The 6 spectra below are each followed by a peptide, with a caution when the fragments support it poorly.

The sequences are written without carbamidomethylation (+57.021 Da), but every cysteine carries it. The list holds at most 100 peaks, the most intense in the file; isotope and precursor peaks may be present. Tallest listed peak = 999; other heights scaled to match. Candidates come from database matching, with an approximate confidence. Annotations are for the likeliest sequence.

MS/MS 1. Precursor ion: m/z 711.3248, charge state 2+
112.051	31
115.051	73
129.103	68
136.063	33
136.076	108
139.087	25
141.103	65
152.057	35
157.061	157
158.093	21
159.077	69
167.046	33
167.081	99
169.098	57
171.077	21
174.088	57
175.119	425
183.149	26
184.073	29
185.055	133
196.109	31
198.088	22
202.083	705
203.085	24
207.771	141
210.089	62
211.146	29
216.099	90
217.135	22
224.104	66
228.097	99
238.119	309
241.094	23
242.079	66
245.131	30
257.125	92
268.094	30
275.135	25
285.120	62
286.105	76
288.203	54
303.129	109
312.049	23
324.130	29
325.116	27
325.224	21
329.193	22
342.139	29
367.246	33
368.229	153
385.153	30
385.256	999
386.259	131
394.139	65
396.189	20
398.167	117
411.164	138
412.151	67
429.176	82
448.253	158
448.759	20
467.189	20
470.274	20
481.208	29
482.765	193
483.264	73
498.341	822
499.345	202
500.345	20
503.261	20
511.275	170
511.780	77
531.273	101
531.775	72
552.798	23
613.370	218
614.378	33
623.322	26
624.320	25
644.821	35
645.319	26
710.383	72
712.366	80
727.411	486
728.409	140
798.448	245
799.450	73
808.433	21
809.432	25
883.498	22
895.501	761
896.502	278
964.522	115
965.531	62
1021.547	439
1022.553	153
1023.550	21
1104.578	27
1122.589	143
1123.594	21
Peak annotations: {"175.119": "y1", "288.203": "y2", "385.256": "y3", "498.341": "y4", "613.370": "y5", "727.411": "y6", "798.448": "y7", "895.501": "y8", "448.253": "y8++", "202.083": "b2", "303.129": "b3", "158.093": "y1-NH3", "367.246": "y3-H2O", "368.229": "y3-NH3", "964.522": "y9-H3PO4", "482.765": "y9-H3PO4++", "1021.547": "y10-H3PO4", "511.275": "y10-H3PO4++", "1122.589": "y11-H3PO4", "184.073": "b2-H2O", "185.055": "b2-NH3", "285.120": "b3-H2O", "286.105": "b3-NH3", "342.139": "b4-H2O", "429.176": "b5-H3PO4", "174.088": "a2", "275.135": "a3", "141.103": "internal PA-CO", "159.077": "internal TG", "169.098": "internal PA", "183.149": "internal LP-CO", "198.088": "internal NT-H2O", "211.146": "internal LP", "216.099": "internal NT", "398.167": "internal PAND", "203.085": "b2 M+1", "386.259": "y3 M+1", "448.759": "y8++ M+1", "483.264": "y9-H3PO4++ M+1", "499.345": "y4 M+1", "500.345": "y4 M+2", "511.780": "y10-H3PO4++ M+1", "614.378": "y5 M+1", "728.409": "y6 M+1", "799.450": "y7 M+1", "896.502": "y8 M+1", "965.531": "y9-H3PO4 M+1", "1022.553": "y10-H3PO4 M+1", "1023.550": "y10-H3PO4 M+2", "1123.594": "y11-H3PO4 M+1"}
Candidate: SNTGS(ph)PANDLPLR
Confidence in the match: very high
Other candidates: none
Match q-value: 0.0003; Taxon: Neurospora crassa

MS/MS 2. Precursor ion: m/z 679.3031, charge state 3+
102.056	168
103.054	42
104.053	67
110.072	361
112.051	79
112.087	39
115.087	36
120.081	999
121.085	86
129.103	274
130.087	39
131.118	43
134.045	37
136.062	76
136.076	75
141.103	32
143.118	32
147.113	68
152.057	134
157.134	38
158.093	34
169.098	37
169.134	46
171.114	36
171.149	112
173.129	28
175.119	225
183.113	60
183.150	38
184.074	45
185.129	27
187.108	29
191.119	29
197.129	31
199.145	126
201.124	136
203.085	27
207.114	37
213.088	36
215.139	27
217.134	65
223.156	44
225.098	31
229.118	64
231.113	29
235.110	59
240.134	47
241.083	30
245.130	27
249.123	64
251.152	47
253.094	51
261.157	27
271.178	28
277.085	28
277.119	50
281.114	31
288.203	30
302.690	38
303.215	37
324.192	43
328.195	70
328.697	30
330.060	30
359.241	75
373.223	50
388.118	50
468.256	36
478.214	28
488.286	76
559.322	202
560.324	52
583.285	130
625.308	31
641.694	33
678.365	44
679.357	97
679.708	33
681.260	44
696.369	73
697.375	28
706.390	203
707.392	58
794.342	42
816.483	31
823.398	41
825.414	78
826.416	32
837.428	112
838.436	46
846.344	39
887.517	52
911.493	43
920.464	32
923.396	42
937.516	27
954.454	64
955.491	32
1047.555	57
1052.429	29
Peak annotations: {"175.119": "y1", "288.203": "y2", "359.241": "y3", "488.286": "y4", "559.322": "y5", "706.390": "y6", "837.428": "y7", "681.260": "b5", "794.342": "b6", "923.396": "b7", "1052.429": "b8", "158.093": "y1-NH3", "271.178": "y2-NH3", "920.464": "y8-CH4SO", "468.256": "b4-H3PO4", "583.285": "b5-H3PO4", "696.369": "b6-H3PO4", "825.414": "b7-H3PO4", "954.454": "b8-H3PO4", "102.056": "E immonium", "104.053": "M immonium", "112.087": "R-NH3 immonium", "120.081": "F immonium", "121.085": "F immonium M+1", "560.324": "y5 M+1", "697.375": "b6-H3PO4 M+1", "707.392": "y6 M+1", "826.416": "b7-H3PO4 M+1", "838.436": "y7 M+1"}
Candidate: S(ph)RLEDLEEM(ox)MFAEAIR
Confidence in the match: high
Other candidates: none
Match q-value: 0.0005; Taxon: Neurospora crassa

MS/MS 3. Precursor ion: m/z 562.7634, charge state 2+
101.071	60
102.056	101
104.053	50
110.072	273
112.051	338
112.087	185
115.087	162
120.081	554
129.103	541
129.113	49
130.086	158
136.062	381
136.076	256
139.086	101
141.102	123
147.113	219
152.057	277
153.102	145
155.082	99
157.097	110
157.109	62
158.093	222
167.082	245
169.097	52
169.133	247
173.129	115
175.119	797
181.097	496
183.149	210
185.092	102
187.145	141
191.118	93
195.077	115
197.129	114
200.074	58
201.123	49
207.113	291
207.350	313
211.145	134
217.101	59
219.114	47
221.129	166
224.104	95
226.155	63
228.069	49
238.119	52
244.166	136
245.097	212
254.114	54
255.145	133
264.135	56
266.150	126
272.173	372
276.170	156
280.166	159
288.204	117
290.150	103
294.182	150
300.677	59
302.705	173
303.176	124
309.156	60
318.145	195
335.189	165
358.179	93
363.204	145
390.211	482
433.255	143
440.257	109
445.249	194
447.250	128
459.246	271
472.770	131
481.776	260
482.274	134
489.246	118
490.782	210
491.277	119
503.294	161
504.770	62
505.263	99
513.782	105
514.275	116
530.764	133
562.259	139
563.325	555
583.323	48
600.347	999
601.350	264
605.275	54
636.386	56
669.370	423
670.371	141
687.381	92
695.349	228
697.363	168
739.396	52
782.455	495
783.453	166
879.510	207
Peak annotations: {"175.119": "y1", "303.176": "y2", "390.211": "y3", "503.294": "y4", "600.347": "y5", "300.677": "y5++", "489.246": "y8++", "245.097": "b2", "358.179": "b3", "157.109": "y1-H2O", "158.093": "y1-NH3", "583.323": "y5-NH3", "669.370": "y6-H3PO4", "335.189": "y6-H3PO4++", "782.455": "y7-H3PO4", "879.510": "y8-H3PO4", "440.257": "y8-H3PO4++", "181.097": "b2-CH4SO", "294.182": "b3-CH4SO", "217.101": "a2", "513.782": "p-H3PO4++", "530.764": "p-CH4SO++", "101.071": "Q immonium", "104.053": "M immonium", "112.087": "R-NH3 immonium", "129.113": "R immonium", "601.350": "y5 M+1", "670.371": "y6-H3PO4 M+1", "783.453": "y7-H3PO4 M+1"}
Candidate: M(ox)PLS(ph)PLSQR
Confidence in the match: very high
Other candidates: none
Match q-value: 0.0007; Taxon: Neurospora crassa

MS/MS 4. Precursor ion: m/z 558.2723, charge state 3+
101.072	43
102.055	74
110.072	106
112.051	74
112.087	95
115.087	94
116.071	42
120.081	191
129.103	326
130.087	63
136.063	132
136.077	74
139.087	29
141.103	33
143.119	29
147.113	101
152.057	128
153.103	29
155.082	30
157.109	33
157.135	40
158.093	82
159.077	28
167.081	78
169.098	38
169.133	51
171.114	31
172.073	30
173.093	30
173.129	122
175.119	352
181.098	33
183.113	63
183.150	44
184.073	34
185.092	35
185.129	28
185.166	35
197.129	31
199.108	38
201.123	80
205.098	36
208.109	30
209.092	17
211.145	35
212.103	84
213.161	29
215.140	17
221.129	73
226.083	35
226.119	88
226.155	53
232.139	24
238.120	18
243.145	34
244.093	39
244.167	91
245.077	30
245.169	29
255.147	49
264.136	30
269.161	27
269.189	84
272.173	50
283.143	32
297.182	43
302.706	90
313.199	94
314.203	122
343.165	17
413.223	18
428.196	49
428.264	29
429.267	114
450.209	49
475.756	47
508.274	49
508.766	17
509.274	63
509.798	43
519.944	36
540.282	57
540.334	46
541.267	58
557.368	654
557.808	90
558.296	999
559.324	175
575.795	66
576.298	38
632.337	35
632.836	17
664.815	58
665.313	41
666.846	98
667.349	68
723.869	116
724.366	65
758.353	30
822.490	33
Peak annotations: {"175.119": "y1", "475.756": "y9++", "540.282": "y10++", "575.795": "y11++", "632.337": "y12++", "243.145": "b2", "157.109": "y1-H2O", "158.093": "y1-NH3", "666.846": "y13-H3PO4++", "723.869": "y14-H3PO4++", "226.119": "b2-NH3", "102.055": "E immonium", "112.087": "R-NH3 immonium", "576.298": "y11++ M+1", "632.836": "y12++ M+1", "667.349": "y13-H3PO4++ M+1", "724.366": "y14-H3PO4++ M+1"}
Candidate: KNS(ph)IAESTATTTGRR
Confidence in the match: very high
Other candidates: none
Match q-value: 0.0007; Taxon: Neurospora crassa

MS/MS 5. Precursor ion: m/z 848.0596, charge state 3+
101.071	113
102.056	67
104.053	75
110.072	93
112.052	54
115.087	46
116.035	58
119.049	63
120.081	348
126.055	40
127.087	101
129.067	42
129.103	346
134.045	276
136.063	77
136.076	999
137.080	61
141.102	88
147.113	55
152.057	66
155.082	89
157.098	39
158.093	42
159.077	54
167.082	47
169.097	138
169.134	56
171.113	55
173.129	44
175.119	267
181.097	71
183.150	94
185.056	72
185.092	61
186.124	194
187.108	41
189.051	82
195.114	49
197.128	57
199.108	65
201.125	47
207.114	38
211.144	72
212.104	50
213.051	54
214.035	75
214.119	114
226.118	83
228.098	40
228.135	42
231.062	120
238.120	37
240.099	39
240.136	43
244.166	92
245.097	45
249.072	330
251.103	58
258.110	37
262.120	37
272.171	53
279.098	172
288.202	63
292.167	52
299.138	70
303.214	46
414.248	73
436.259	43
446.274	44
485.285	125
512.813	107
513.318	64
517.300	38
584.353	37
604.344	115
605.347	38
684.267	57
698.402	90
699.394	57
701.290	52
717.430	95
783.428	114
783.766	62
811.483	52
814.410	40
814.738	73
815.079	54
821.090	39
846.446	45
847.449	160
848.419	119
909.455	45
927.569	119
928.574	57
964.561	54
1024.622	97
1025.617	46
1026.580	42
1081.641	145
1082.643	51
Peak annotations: {"175.119": "y1", "288.202": "y2", "446.274": "y4", "604.344": "y6", "717.430": "y7", "927.569": "y9", "1024.622": "y10", "512.813": "y10++", "1081.641": "y11", "159.077": "b2", "158.093": "y1-NH3", "228.098": "b3-H3PO4", "701.290": "b8-H3PO4", "101.071": "Q immonium", "104.053": "M immonium", "513.318": "y10++ M+1", "605.347": "y6 M+1", "928.574": "y9 M+1", "1025.617": "y10 M+1", "1082.643": "y11 M+1"}
Candidate: TGS(ph)SSGNQPM(ox)TGLM(ox)GPPLLSASALR
Confidence in the match: very low
Other candidates: TGSSS(ph)GNQPM(ox)TGLM(ox)GPPLLSASALR, very low; TGSS(ph)SGNQPM(ox)TGLM(ox)GPPLLSASALR, very low; TGSSSGNQPM(ox)T(ph)GLM(ox)GPPLLSASALR, very low
Taxon: Neurospora crassa

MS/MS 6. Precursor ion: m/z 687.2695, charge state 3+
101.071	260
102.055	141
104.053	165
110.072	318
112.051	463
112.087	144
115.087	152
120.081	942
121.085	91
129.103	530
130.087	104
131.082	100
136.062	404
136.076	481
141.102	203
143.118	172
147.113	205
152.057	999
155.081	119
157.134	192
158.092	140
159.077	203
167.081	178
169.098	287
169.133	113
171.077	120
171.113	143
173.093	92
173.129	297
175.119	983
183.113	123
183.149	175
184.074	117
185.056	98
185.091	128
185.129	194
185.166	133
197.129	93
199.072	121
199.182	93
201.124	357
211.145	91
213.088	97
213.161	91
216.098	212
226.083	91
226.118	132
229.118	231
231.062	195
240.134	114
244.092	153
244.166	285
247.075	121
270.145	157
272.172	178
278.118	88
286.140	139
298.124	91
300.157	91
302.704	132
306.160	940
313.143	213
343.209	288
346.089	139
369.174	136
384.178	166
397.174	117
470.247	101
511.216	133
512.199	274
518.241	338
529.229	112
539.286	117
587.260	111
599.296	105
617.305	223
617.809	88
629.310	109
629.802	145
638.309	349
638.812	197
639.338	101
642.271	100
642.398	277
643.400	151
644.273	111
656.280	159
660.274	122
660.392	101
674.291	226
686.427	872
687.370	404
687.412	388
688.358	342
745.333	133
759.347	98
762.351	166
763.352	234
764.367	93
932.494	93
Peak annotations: {"175.119": "y1", "306.160": "y2", "518.241": "y4", "244.092": "b2", "529.229": "b5", "660.274": "b6", "759.347": "b7", "158.092": "y1-NH3", "587.260": "y5-H3PO4", "674.291": "y6-H3PO4", "745.333": "y7-H3PO4", "226.083": "b2-H2O", "397.174": "b4-NH3", "511.216": "b5-H2O", "512.199": "b5-NH3", "642.271": "b6-H2O", "101.071": "a1", "216.098": "a2", "286.140": "internal DGI", "346.089": "internal DDD", "104.053": "M immonium", "112.087": "R-NH3 immonium"}
Candidate: QDGIDMVLDDDASS(ph)PDMR
Confidence in the match: high
Other candidates: QDGIDMVLDDDAS(ph)SPDMR, very low
Taxon: Neurospora crassa

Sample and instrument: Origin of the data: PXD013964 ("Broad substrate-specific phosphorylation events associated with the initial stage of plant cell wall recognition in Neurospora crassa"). The sample under study is from Neurospora crassa. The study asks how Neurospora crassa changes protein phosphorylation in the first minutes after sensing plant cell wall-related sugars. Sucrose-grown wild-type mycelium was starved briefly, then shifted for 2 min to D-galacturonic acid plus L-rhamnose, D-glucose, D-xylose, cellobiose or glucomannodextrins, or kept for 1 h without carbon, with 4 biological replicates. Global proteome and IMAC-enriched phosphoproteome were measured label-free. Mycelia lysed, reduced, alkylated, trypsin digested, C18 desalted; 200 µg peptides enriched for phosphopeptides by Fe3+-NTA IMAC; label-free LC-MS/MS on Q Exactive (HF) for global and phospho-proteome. Proteins were subjected to digestion with trypsin.